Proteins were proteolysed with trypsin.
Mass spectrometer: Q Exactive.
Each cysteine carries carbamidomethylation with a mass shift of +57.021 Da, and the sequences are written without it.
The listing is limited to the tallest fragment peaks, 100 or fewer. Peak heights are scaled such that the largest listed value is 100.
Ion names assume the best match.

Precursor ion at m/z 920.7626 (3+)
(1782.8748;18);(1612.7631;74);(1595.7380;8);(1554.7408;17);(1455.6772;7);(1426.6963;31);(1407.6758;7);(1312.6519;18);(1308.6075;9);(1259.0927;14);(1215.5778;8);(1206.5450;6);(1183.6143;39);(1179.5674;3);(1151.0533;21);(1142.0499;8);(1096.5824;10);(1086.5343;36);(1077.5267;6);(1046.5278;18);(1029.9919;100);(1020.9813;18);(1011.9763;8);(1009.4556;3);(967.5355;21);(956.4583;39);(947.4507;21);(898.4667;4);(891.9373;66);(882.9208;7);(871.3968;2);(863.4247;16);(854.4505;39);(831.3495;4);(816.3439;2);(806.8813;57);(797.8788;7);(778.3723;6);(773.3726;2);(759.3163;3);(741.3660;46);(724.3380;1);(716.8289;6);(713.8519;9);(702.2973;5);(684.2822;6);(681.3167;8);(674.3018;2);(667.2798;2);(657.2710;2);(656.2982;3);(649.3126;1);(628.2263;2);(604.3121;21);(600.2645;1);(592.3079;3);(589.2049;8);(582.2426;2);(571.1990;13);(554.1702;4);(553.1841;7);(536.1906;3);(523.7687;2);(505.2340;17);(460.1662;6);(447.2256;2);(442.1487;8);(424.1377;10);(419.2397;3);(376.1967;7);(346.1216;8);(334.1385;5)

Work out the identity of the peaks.
int(FEG) = 334.1385 | y3 = 376.1967 | int(IFEG) = 447.2256 | b4 = 460.1662 | y4 = 505.2340 | b5-H2O = 571.1990 | y10²⁺ = 592.3079 | y5 = 604.3121 | a6 = 674.3018 | b6-H2O = 684.2822 | b6 = 702.2973 | y12²⁺ = 713.8519 | y6-NH3 = 724.3380 | y6 = 741.3660 | y13²⁺ = 778.3723 | y14-H2O²⁺ = 797.8788 | y14²⁺ = 806.8813 | b7-H2O = 831.3495 | y7 = 854.4505 | y15²⁺ = 863.4247 | y16²⁺ = 891.9373 | y17-H2O²⁺ = 947.4507 | y17²⁺ = 956.4583 | y8 = 967.5355 | y18-H2O²⁺ = 1020.9813 | y18²⁺ = 1029.9919 | y19-H2O²⁺ = 1077.5267 | y19²⁺ = 1086.5343 | y9 = 1096.5824 | y20-H2O²⁺ = 1142.0499 | y20²⁺ = 1151.0533 | y10 = 1183.6143 | y21²⁺ = 1215.5778 | y22²⁺ = 1259.0927 | y11 = 1312.6519 | y12 = 1426.6963 | y14-NH3 = 1595.7380 | y14 = 1612.7631 | y16 = 1782.8748

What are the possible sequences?
ENSEEIFEGIGENESEILHVENSR, confident

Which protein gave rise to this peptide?
peroxidase (AT9943_LOCUS19928, A0A7G2FAV7), residues 648 to 671 (other genes whose proteins hold it: 1).

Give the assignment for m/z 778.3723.
The peak at m/z 778.3723 is the ion y13²⁺, which here means the last 13 residues (ENESEILHVENSR), charge 2+.

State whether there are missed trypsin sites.
No, none.